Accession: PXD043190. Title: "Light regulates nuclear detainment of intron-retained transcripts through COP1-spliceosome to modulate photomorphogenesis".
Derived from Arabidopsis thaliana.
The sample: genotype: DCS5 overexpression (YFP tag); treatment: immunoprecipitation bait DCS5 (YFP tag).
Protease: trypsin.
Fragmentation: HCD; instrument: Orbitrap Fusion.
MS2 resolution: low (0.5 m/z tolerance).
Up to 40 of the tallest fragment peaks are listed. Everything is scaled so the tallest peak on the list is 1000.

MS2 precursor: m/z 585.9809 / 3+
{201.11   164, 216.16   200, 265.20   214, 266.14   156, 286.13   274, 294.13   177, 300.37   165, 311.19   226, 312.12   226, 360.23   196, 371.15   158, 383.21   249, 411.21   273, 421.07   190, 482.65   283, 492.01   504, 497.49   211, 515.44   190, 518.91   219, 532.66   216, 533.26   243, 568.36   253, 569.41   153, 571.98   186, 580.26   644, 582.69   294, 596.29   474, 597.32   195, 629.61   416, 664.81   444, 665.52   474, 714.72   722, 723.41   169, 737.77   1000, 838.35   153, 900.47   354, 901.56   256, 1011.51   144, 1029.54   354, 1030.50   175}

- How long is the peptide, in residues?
  16 residues in total.

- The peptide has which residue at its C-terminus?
  It is phenylalanine (F).

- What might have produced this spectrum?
  QSIVADIESVKPSHVF [confident, 99%]

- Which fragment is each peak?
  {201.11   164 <unknown>, 216.16   200 <b2>, 265.20   214 <y2>, 266.14   156 <unknown>, 286.13   274 <unknown>, 294.13   177 <unknown>, 300.37   165 <unknown>, 311.19   226 <b3-H2O>, 312.12   226 <b3-NH3>, 360.23   196 <unknown>, 371.15   158 <unknown>, 383.21   249 <unknown>, 411.21   273 <b4-NH3>, 421.07   190 <unknown>, 482.65   283 <unknown>, 492.01   504 <unknown>, 497.49   211 <unknown>, 515.44   190 <y9++>, 518.91   219 <unknown>, 532.66   216 <unknown>, 533.26   243 <unknown>, 568.36   253 <y5-H2O>, 569.41   153 <unknown>, 571.98   186 <y10++>, 580.26   644 <parent-H2O+++>, 582.69   294 <unknown>, 596.29   474 <b6-H2O>, 597.32   195 <unknown>, 629.61   416 <y11++>, 664.81   444 <y12++>, 665.52   474 <unknown>, 714.72   722 <y13++>, 723.41   169 <unknown>, 737.77   1000 <unknown>, 838.35   153 <unknown>, 900.47   354 <y8>, 901.56   256 <y8 iso1>, 1011.51   144 <unknown>, 1029.54   354 <y9>, 1030.50   175 <y9 iso1>}

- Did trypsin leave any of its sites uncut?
  Count: 0.

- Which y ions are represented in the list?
  y2, y8, y9, y10, y11, y12 and y13.

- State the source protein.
  Bifunctional dTDP-4-dehydrorhamnose 3,5-epimerase/dTDP-4-dehydrorhamnose reductase (NRS/ER, Q9LQ04), residues 50 to 65 (other genes whose proteins hold it: 2).

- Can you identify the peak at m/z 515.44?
  The ion at m/z 515.44 is y9++, corresponding to the last 9 residues (ESVKPSHVF), charge 2+.